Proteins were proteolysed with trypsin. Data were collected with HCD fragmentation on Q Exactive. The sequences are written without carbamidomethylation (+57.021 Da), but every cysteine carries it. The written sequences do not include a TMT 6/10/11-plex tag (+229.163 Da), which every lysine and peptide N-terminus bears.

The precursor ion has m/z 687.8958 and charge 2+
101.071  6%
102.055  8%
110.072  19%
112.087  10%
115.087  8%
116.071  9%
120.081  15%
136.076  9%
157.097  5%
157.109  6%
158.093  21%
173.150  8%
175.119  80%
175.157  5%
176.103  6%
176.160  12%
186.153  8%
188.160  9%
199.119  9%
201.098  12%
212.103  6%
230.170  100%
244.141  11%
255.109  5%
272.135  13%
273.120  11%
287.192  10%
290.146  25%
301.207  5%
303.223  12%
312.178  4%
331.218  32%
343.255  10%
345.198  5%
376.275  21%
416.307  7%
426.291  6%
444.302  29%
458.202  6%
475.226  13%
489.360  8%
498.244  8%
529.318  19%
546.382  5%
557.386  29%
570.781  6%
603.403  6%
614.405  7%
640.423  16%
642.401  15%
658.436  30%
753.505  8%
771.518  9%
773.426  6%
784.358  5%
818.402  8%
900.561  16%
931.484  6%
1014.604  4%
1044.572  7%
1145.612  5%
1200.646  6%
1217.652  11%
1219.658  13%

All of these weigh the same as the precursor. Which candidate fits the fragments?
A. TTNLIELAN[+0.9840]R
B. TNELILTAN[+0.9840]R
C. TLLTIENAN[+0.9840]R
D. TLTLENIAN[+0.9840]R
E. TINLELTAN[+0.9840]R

C. How many b and y ions match? 6 for A, 6 for B, 13 for C, 9 for D and 8 for E.

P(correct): 0.99
Assigned peaks:
  102.055 imm. E
  112.087 imm. R-NH3
  157.109 y1-H2O+
  158.093 y1-NH3+
  175.119 y1+
  230.170 intact tag
  272.135 y2-H2O+
  273.120 y2-NH3+
  290.146 y2+
  303.223 a1+
  331.218 b1+
  416.307 a2+
  426.291 b2-H2O+
  444.302 b2+
  458.202 y4-NH3+
  475.226 y4+
  557.386 b3+
  640.423 b4-H2O+
  658.436 b4+
  753.505 b5-H2O+
  771.518 b5+
  818.402 y7+
  900.561 b6+
  931.484 y8+
  1014.604 b7+
  1044.572 y9+